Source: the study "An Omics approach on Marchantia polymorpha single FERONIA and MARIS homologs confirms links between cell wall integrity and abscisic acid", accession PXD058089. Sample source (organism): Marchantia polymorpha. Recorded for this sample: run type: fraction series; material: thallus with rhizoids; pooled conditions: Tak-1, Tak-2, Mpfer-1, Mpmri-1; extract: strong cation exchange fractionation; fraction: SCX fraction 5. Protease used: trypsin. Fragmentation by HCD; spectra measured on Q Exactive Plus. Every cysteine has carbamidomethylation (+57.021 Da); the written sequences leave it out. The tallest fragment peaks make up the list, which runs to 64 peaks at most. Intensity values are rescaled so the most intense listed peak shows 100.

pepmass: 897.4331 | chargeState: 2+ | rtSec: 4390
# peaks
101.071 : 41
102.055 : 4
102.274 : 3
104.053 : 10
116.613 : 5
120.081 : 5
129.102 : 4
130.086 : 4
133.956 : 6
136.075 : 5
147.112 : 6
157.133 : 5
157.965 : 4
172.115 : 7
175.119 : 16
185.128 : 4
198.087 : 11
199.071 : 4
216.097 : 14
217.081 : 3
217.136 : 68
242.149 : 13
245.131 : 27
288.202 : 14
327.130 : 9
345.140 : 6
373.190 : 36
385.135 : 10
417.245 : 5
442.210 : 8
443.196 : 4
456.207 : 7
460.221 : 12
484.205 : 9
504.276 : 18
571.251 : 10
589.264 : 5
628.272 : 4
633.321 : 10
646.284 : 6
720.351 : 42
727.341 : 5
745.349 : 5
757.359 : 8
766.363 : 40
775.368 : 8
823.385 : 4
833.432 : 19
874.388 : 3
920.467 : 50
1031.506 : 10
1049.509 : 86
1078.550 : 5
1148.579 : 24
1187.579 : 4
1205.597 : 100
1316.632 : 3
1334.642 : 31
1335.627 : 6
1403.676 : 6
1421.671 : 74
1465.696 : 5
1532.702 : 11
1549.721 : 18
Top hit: MIQSEGVESLSESELR (prob. 0.99)
Modified residues: none
Formula: C73H124N20O30S
Error: +0.2 ppm
Intensity explained: 88%
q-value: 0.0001
Order not shown by the fragments: M1-I2
Fragment matches: 1205.597 [y11]; 1049.509 [y9]; 1421.671 [y13]; 217.136 [a2]; 920.467 [y8]; 720.351 [y6]; 101.071 [imm Q]; 766.363 [y14-H2O 2+]; 373.190 [b3]; 1334.642 [y12]; 245.131 [b2]; 1148.579 [y10]; 833.432 [y7]; 1549.721 [y14]; 504.276 [y4]; 175.119 [y1]; 216.097 [int(QS)]; 288.202 [y2]; 242.149 [int(IQ)]; 460.221 [b4]; 198.087 [int(QS-H2O)]; 1532.702 [y14-NH3]; 571.251 [b5-H2O]; 1031.506 [y9-H2O]; 104.053 [imm M]; 633.321 [y5]; 327.130 [int(QSE-H2O)]; 442.210 [b4-H2O]; 775.368 [y14 2+]; 345.140 [int(QSE)]; 646.284 [b6]; 745.349 [b7]; 727.341 [b7-H2O]; 589.264 [b5]; 417.245 [y3]; 102.055 [imm E]; 443.196 [b4-NH3]; 628.272 [b6-H2O]; 1187.579 [y11-H2O]; 199.071 [int(SE-H2O)]; 217.081 [int(SE)]; 874.388 [b8]; 1316.632 [y12-H2O]